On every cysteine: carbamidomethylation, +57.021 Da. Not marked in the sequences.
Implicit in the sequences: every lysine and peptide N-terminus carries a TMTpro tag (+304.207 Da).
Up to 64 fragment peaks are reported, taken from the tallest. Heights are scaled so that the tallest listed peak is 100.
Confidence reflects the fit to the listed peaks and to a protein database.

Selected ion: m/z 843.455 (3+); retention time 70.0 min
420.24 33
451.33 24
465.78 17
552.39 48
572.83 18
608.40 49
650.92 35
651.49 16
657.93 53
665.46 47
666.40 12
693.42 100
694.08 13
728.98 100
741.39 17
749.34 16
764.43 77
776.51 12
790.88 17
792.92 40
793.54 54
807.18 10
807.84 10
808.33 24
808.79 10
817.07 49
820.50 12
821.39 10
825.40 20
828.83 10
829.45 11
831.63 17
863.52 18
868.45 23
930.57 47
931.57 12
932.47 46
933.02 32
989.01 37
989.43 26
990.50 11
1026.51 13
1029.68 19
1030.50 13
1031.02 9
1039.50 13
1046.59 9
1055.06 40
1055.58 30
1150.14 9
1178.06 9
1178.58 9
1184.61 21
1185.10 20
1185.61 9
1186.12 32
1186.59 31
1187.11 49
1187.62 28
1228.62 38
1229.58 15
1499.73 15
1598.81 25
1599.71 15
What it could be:
* N(+0.98)ETVNYSDGTIVHQLTK [0.95]
Formula: C98[13C]14H180N24[15N]4O37 | Monoisotopic mass: 2527.3415 Da | Bond coverage: 12 of 16 | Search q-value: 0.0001 | Protein: Streptogrisin-C (Serine protease C) (SGPC) (KY5_6144, A0A291QHT4) | Position in protein: 323-339 | Taxon: Streptomyces formicae | Precursor neutral mass: 2527.343 Da | Residues whose order the peaks leave open: E2-V4, S7-D8, G9-T10
Fragment assignments:
mz,ion
420.24,b1
451.33,y1
465.78,y5++
552.39,y2
650.92,y9++
665.46,y3
666.40,y3 M+1
694.08,b10++
741.39,b11-H2O++
749.34,b4
776.51,y4-NH3
790.88,b12-H2O++
793.54,y4
863.52,b5
868.45,b13++
930.57,y5
931.57,y5 M+1
932.47,b14++
989.01,b15++
1026.51,b6
1029.68,y6
1030.50,y6 M+1
1039.50,b16++
1055.06,y16++
1228.62,b8
1229.58,b8 M+1
1499.73,b11
1598.81,b12
1599.71,b12 M+1

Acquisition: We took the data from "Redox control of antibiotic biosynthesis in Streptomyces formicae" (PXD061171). The sample material stems from Streptomyces formicae. Conditions of this sample: material: whole-cell biomass; medium: SFM agar; time: 5 days growth. Protease used: trypsin. Precursors were fragmented using CID; instrument: Orbitrap Eclipse. Fragment masses are of low resolution, good to about 0.5 m/z.